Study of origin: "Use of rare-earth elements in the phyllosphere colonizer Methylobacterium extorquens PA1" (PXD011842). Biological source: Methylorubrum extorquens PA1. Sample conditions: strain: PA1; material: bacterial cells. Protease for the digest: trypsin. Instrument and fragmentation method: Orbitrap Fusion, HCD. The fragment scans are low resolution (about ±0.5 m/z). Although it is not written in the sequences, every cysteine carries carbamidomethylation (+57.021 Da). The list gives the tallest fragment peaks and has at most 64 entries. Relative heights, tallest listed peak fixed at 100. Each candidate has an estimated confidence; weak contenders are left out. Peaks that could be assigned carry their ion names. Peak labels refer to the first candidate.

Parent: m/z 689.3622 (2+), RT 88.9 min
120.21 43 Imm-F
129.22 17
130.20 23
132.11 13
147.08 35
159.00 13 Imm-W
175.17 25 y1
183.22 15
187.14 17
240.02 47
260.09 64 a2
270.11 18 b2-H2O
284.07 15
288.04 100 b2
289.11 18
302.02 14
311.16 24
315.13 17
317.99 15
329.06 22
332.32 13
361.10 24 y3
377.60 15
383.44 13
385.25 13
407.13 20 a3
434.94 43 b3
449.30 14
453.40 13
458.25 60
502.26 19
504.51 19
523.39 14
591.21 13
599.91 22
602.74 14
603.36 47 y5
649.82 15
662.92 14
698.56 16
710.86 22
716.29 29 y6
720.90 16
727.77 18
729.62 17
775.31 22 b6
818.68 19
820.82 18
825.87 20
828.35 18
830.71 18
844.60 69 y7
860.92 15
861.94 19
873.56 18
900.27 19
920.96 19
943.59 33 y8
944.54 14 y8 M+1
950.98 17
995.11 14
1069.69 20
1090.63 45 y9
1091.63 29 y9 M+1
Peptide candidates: {"TWFVQILEGER": 0.99}
Modified residues: none | Chemical formula: C64H96N16O18 | Calculated monoisotopic mass: 1376.7089 Da | Share of listed intensity explained: 42% | Bond coverage: 7 of 10 | Measured neutral mass: 1376.710 Da | Order not shown by the fragments: T1-W2, L7-E8, G9-E10